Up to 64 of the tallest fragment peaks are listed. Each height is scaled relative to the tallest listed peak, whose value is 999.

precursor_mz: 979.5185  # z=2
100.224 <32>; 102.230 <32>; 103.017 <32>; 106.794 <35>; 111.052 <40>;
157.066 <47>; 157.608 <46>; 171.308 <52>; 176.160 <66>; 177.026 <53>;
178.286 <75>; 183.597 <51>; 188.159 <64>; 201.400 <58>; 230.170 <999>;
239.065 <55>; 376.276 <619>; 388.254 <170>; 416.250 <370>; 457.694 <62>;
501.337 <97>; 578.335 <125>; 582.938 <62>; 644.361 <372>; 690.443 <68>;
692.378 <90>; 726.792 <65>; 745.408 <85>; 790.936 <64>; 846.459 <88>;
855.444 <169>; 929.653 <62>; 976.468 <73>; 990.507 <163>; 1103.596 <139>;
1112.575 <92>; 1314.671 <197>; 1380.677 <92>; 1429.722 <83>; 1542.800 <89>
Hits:
#1 [+229.1629]-WIDTTSGIYNSDK[+229.1629] | 99%
Modified residues: a TMT 6/10/11-plex tag on the N-terminus and a TMT 6/10/11-plex tag on K13; Chemical formula: C82[13C]8H138N18[15N]2O28; Precursor error: +1.3 ppm; Backbone bonds with an ion: 10 of 12; Species: Canis lupus; Measured neutral mass: 1957.022 Da; Order not fixed by the main ion series: S6-G7, S11-D12
Annotation:
230.170  intact tag
376.276  y1
388.254  a1
416.250  b1
501.337  a2
578.335  y3
644.361  b3
692.378  y4
745.408  b4
846.459  b5
855.444  y5
990.507  b7
1103.596  b8
1112.575  y8
1314.671  y10
1429.722  y11
1542.800  y12

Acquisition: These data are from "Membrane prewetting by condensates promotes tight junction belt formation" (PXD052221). The sample analysed here came from Canis lupus familiaris. Experimental condition: strain: MDCK-II. The peptides come from proteins digested with trypsin. Recorded on Orbitrap Fusion Lumos.